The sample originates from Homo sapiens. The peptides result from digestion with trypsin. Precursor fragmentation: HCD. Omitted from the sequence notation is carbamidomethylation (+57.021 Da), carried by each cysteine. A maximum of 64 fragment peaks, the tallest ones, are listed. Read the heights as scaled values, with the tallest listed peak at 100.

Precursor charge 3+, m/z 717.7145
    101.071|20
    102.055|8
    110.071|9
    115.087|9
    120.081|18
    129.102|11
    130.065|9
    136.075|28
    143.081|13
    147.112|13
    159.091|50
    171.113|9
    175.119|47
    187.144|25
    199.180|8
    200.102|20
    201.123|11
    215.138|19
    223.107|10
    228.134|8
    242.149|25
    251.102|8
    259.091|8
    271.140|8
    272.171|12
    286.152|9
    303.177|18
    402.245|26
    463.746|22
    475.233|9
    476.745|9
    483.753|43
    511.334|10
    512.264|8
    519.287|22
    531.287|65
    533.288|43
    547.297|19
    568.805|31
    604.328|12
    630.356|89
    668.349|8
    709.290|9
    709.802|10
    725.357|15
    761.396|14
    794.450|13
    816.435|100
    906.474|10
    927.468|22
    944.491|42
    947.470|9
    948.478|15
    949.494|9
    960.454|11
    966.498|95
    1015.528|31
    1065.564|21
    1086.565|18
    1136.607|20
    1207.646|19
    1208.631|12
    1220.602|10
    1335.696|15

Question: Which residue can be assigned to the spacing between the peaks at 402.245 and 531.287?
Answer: Here the gap is 129.042, a match for glutamate (E) with its residue mass of 129.043.

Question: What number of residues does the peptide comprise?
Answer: 19 amino acid residues.

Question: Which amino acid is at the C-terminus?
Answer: R = arginine.

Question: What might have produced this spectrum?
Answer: LQIRPADGDVAAQWVEVQR (0.99)

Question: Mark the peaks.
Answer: 175.119 = y1; 303.177 = y2; 402.245 = y3; 531.287 = y4; 630.356 = y5; 816.435 = y6; 944.491 = y7; 1015.528 = y8; 1086.565 = y9; 242.149 = b2; 511.334 = b4; 794.450 = b7; 966.498 = b9; 483.753 = b9++; 1065.564 = b10; 533.288 = b10++; 1136.607 = b11; 568.805 = b11++; 1207.646 = b12; 604.328 = b12++; 1335.696 = b13; 668.349 = b13++; 761.396 = b14++; 286.152 = y2-NH3; 927.468 = y7-NH3; 463.746 = y7-H2O++; 115.087 = internal AA-CO; 143.081 = internal AA; 171.113 = internal VA; 200.102 = internal AQ; 228.134 = internal VQ; 271.140 = internal AAQ; 101.071 = imm. Q; 102.055 = imm. E; 159.091 = imm. W